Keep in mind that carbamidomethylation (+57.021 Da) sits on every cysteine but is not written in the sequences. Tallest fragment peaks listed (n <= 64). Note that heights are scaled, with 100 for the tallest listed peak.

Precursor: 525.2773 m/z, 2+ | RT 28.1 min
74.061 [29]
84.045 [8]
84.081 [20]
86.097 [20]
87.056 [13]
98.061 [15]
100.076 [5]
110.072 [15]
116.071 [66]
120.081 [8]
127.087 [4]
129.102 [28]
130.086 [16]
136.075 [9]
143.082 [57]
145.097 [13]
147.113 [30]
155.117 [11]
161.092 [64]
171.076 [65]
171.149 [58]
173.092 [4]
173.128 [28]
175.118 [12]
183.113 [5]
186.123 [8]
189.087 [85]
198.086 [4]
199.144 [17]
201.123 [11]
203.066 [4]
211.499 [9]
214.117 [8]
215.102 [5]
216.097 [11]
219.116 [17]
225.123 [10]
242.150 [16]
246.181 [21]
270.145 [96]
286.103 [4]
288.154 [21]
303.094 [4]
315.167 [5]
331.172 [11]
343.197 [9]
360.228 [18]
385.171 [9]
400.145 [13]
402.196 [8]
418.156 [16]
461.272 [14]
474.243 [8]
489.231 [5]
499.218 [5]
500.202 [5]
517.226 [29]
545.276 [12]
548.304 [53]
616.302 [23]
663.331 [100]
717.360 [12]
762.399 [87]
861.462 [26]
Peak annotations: {"y(1)+ +K": 147.11, "y(2)+ +V": 246.18, "y(3)+ +N": 360.23, "y(4)+ +T": 461.27, "y(5)+ +S": 548.30, "y(6)+ +D": 663.33, "y(7)+ +V": 762.40, "y(8)+ +V": 861.46, "b(2)+ +ST": 189.09, "b(3)+ +V": 288.15, "y(1)-H2O+": 129.10, "y(1)-NH3+": 130.09, "y(3)-NH3+": 343.20, "b(2)-H2O+": 171.08, "b(3)-H2O+": 270.15, "a(2)+": 161.09, "VV-CO internal": 171.15, "TV-CO internal": 173.13, "TV-H2O internal": 183.11, "NV-CO internal": 186.12, "TN-H2O internal": 198.09, "VV internal": 199.14, "TV internal": 201.12, "DS internal": 203.07, "NV internal": 214.12, "VD internal": 215.10, "TN internal": 216.10, "TNV internal": 315.17, "STNV internal": 402.20, "DSTN internal": 418.16, "T immonium": 74.06, "K-NH3 immonium": 84.08, "N immonium": 87.06}
Best candidate: STVVDSTNVK
Assignment confidence: 99%
PTMs: none
Monoisotopic mass: 1048.5401 Da
Cleavages seen: 8 of 9
Measured neutral mass: 1048.540 Da
Stretches of unproven order: S1-T2

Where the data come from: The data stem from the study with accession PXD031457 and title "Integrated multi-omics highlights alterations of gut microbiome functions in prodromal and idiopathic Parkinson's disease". Sample details: organism: human gut metagenome; material: feces; clinical group: idiopathic REM sleep behaviour disorder. enzyme=trypsin. Recorded on Q Exactive HF.